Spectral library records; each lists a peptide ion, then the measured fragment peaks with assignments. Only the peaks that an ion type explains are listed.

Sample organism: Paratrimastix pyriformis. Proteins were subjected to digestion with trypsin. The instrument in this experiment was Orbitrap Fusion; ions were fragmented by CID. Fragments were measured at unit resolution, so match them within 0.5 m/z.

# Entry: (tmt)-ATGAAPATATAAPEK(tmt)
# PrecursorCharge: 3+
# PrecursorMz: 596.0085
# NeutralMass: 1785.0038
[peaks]
301.75[10] "y3²⁺"
376.30[8] "y1"
462.36[6] "b9-H2O²⁺"
471.29[3] "b9²⁺"
505.30[3] "y2"
512.91[7] "b10-H2O²⁺"
521.80[10] "b10²⁺"
530.26[3] "b4"
548.39[100] "b11-H2O²⁺"
557.29[35] "b11²⁺"
583.94[20] "b12-H2O²⁺"
601.27[4] "b5"
602.32[40] "y3"
603.41[4] "y3 13C"
673.37[16] "y4"
674.46[2] "y4 13C"
744.38[2] "y5"
769.41[2] "b7"
941.50[1] "b9"
1184.75[3] "b12"
$$$$
Estimated confidence: 0.99

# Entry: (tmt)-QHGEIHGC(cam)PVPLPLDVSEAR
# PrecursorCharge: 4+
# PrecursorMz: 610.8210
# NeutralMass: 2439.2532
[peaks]
375.31[3] "y3"
444.02[57] "y8²⁺"
449.14[34] "b10³⁺"
462.27[10] "y4"
463.31[2] "y4 13C"
481.50[21] "b11³⁺"
519.21[19] "b12³⁺"
549.10[13] "y10²⁺"
551.52[17] "b13³⁺"
561.32[5] "y5"
562.37[1] "y5 13C"
575.01[5] "b8²⁺"
627.61[16] "b15³⁺"
660.66[10] "b16³⁺"
672.74[19] "b10²⁺"
676.37[14] "y6"
677.51[4] "y6 13C"
778.22[100] "b12²⁺"
789.44[4] "y7"
886.49[14] "y8"
1096.72[5] "y10"
1097.75[4] "y10 13C"
$$$$
Estimated confidence: 0.99

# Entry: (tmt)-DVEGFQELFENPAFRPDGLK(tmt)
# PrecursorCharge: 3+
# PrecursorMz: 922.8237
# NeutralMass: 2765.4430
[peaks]
345.27[20] "b1"
376.23[24] "y1"
546.38[100] "y3"
547.36[29] "y3 13C"
573.27[28] "b3"
630.36[11] "b4"
672.35[55] "y10²⁺"
758.42[32] "y5"
777.36[14] "b5"
810.62[15] "y12²⁺"
905.47[13] "b6"
1034.46[29] "b7"
1035.35[14] "b7 13C"
1098.01[45] "y17²⁺"
$$$$
Estimated confidence: 0.99